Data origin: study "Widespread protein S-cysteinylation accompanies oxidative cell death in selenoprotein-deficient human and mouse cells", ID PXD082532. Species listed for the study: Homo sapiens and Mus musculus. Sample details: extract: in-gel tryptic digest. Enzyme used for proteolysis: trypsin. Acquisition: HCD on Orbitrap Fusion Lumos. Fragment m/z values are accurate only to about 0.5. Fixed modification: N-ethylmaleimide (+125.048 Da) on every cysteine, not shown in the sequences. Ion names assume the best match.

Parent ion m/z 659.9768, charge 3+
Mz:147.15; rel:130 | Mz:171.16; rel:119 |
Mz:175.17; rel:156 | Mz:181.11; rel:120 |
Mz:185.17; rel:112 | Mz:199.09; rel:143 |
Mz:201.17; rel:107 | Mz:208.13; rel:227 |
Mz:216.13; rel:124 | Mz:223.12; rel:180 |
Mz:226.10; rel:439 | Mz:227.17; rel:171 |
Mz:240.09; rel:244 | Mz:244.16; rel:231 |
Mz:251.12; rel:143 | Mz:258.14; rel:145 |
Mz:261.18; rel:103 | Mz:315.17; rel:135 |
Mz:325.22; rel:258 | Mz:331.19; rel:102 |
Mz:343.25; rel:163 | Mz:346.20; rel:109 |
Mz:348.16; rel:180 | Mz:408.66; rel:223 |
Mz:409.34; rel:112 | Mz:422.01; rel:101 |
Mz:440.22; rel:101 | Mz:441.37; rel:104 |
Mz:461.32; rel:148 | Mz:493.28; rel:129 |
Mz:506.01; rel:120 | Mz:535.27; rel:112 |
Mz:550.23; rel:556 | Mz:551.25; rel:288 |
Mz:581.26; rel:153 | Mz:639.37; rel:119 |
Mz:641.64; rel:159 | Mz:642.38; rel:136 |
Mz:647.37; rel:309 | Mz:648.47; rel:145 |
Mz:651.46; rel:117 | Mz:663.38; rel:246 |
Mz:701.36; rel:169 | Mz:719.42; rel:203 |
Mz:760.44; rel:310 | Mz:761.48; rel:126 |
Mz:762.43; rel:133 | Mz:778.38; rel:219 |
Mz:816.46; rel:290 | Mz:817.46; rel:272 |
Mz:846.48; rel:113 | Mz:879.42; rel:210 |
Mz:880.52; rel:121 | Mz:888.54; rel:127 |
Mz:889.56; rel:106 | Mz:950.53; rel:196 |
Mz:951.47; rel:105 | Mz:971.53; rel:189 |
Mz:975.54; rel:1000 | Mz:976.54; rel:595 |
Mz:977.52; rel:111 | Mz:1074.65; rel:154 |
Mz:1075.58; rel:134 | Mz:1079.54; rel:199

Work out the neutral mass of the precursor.
1976.909 Da, where the mass equals 3 times (m/z − 1.00728).

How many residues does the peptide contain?
The peptide has 18 residues.

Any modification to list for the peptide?
No reportable modification.

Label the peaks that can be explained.
175.17 y(1), 240.09 b(2)-H2O, 258.14 b(2), 343.25 a(3), 346.20 y(3), 440.22 b(4)-H2O or y(8) 2+, 493.28 y(4), 550.23 y(5) or b(10) 2+, 639.37 y(12) 2+, 663.38 y(6), 701.36 b(6), 760.44 y(7)-H2O or y(14) 2+, 778.38 y(7), 879.42 y(8), 880.52 y(8) M+1, 950.53 y(9), 951.47 y(9) M+1, 1079.54 y(10)

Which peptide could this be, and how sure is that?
{"EQISENPTEATDIGFGNR": 0.99}

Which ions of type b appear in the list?
b2 and b6.

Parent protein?
Tyrosine-protein phosphatase non-receptor type 12 (PTPN12, Q05209, Homo sapiens), residues 748 to 765.